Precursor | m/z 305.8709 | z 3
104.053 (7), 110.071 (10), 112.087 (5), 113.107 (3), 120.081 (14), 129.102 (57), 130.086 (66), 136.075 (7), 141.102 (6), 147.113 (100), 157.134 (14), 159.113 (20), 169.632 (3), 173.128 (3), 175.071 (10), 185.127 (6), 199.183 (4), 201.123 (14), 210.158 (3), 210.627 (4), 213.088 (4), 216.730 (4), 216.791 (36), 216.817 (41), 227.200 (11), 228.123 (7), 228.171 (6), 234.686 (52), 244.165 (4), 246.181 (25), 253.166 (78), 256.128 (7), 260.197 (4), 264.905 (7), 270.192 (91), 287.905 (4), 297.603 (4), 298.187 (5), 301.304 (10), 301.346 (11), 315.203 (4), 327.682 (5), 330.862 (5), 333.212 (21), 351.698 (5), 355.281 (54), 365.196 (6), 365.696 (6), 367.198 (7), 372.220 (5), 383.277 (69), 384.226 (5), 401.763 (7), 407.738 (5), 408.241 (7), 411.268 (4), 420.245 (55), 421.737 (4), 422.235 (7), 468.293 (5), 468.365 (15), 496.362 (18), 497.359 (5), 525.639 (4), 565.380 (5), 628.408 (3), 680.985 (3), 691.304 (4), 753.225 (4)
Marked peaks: 147.113 -> y1, 246.181 -> y2, 333.212 -> y3, 420.245 -> y4, 210.627 -> y4(2+), 401.763 -> y7(2+), 270.192 -> b2, 383.277 -> b3, 496.362 -> b4, 129.102 -> y1-H2O, 130.086 -> y1-NH3, 228.171 -> y2-H2O, 315.203 -> y3-H2O, 628.408 -> y6-H2O, 253.166 -> b2-NH3, 565.380 -> b5-H2O, 355.281 -> a3, 468.365 -> a4, 173.128 -> LS-CO internal, 175.071 -> SS internal, 201.123 -> LS internal, 112.087 -> R-NH3 immonium
Suggested sequence: LRLLSSVK
Chance of being right: 99%
Not ruled out: none
PTMs: none; Chemical formula: C41H78N12O11; Matched intensity: 64%; Bond coverage: 7 of 7; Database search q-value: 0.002; Taxon: Mus musculus; Neutral mass: 914.591 Da; Residues whose order the peaks leave open: none

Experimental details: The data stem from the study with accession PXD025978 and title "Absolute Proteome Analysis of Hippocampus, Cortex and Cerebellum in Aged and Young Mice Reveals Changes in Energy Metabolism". The origin of the sample is Mus musculus. The sample: strain: C57BL/10J; extract: SDS lysate, MED FASP LysC and trypsin digest. Proteolysis was carried out with trypsin. The fragmentation method was HCD, and the measurements were made on Q Exactive HF.